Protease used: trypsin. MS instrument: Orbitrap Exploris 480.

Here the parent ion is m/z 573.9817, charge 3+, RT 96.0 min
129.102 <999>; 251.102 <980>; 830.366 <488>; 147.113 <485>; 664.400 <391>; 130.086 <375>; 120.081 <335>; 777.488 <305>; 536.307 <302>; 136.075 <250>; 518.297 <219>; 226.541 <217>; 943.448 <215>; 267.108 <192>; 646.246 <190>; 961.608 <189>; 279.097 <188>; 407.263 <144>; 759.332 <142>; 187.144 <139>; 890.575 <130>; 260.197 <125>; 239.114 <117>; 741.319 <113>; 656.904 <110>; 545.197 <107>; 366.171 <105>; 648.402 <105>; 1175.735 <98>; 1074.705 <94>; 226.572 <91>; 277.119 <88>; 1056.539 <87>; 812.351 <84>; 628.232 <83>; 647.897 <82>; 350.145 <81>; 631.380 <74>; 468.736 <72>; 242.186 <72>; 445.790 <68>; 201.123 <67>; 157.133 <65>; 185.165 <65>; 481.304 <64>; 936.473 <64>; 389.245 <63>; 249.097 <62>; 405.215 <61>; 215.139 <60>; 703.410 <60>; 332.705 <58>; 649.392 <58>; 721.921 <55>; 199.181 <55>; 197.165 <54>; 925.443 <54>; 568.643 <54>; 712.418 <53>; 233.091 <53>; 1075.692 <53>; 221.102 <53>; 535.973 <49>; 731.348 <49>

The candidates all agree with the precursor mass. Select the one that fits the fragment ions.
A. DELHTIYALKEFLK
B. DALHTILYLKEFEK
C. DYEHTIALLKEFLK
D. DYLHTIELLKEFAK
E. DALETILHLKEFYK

C = DYEHTIALLKEFLK. How many b and y ions does each candidate match? 10 for A, 1 for B, 22 for C, 2 for D and 1 for E.

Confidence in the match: very high
Fragment annotation: 147.113 is y1 | 260.197 is y2 | 407.263 is y3 | 536.307 is y4 | 664.400 is y5 | 332.705 is y5++ | 777.488 is y6 | 389.245 is y6++ | 890.575 is y7 | 445.790 is y7++ | 961.608 is y8 | 481.304 is y8++ | 1074.705 is y9 | 1175.735 is y10 | 656.904 is y11++ | 279.097 is b2 | 545.197 is b4 | 646.246 is b5 | 759.332 is b6 | 830.366 is b7 | 943.448 is b8 | 1056.539 is b9 | 129.102 is y1-H2O | 130.086 is y1-NH3 | 242.186 is y2-H2O | 518.297 is y4-H2O | 647.897 is y11-H2O++ | 712.418 is y12-H2O++ | 628.232 is b5-H2O | 741.319 is b6-H2O | 812.351 is b7-H2O | 925.443 is b8-H2O | 251.102 is a2 | 187.144 is internal TI-CO | 215.139 is internal TI | 221.102 is internal HT-H2O | 239.114 is internal HT | 249.097 is internal EH-H2O | 267.108 is internal EH | 277.119 is internal EF | 405.215 is internal KEF | 120.081 is immonium F | 136.075 is immonium Y | 648.402 is y11-H2O++ M+1